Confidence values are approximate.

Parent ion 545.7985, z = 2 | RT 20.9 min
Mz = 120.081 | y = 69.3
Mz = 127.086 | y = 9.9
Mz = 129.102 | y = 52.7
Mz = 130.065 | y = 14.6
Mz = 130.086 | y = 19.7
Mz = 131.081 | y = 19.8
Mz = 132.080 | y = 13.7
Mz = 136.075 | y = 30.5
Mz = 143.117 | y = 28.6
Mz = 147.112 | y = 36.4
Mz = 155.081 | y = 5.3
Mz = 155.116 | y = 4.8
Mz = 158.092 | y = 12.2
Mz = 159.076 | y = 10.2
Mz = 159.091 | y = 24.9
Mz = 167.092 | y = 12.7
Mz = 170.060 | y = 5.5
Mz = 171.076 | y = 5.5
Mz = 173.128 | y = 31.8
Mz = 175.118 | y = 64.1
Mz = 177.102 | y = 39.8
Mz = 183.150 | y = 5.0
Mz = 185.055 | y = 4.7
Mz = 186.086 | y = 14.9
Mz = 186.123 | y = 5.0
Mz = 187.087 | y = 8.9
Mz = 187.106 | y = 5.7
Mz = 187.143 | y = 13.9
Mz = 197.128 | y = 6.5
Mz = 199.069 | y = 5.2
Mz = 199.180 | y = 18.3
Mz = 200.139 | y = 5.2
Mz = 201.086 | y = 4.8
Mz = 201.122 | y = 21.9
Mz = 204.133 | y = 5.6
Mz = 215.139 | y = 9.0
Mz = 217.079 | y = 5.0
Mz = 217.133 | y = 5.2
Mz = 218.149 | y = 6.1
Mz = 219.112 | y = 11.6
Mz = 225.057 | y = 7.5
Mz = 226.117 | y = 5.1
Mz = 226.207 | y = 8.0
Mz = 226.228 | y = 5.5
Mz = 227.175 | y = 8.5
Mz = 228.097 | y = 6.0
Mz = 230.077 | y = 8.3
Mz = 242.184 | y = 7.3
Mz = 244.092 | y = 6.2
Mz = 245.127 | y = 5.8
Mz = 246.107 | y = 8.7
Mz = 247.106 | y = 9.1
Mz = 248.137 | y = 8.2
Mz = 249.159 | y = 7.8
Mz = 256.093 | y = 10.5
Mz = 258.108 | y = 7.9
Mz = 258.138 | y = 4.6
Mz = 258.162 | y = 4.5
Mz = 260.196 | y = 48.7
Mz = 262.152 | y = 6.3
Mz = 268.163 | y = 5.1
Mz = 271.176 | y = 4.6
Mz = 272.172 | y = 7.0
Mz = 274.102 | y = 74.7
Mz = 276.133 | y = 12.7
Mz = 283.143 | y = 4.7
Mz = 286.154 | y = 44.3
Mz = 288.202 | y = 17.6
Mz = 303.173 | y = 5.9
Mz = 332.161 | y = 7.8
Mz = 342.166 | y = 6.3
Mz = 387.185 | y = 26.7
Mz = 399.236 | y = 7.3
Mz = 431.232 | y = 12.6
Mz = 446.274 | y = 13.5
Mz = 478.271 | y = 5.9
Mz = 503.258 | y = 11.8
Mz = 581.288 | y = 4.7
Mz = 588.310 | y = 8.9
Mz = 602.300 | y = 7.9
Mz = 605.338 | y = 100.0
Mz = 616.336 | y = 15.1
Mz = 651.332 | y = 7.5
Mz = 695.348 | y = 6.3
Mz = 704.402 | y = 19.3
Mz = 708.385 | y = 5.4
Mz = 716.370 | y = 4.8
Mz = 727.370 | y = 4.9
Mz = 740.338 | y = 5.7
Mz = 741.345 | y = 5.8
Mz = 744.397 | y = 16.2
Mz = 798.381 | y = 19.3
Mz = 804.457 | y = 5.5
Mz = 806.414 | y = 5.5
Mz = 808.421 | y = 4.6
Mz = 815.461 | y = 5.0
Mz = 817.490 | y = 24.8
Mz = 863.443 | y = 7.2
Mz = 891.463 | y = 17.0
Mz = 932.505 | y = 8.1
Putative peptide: (+57.02)-TDLVPAYVR
Probability: 0.75
Other possibilities: TD(+57.02)LVPAYVR, probability 0.10; none of these, probability 0.15
Same sequence; the site is what is uncertain.
From protein: Serine/threonine-protein phosphatase 2A 65 kDa regulatory subunit A alpha isoform (PP2AA1, Q38845)
Residues: 279-287
Annotation, taking the likeliest candidate: 131.081 a1 | 136.075 immonium Y | 158.092 y1-NH3 | 159.076 b1 | 175.118 y1 | 246.107 a2 | 256.093 b2-H2O | 268.163 internal VPA | 274.102 b2 | 303.173 y5 2+ | 332.161 internal PAY | 387.185 b3 | 588.310 y5-NH3 | 605.338 y5 | 704.402 y6 | 817.490 y7

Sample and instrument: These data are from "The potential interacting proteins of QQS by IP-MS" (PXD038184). Source species: Arabidopsis thaliana. The study looks for proteins that interact with QQS during Arabidopsis pollen development. Anther proteins from wild type and from plants overexpressing tagged QQS (35S:QQS-Flag or 35S:QQS-GFP) at flower stages 12-15 were immunoprecipitated with anti-Flag or GFP-Trap beads and analysed by mass spectrometry. Sample conditions: material: anthers; time: flower stage 12-15; extract: immunoprecipitate. Protease used: trypsin. Fragmentation was carried out by HCD, with LTQ as the instrument.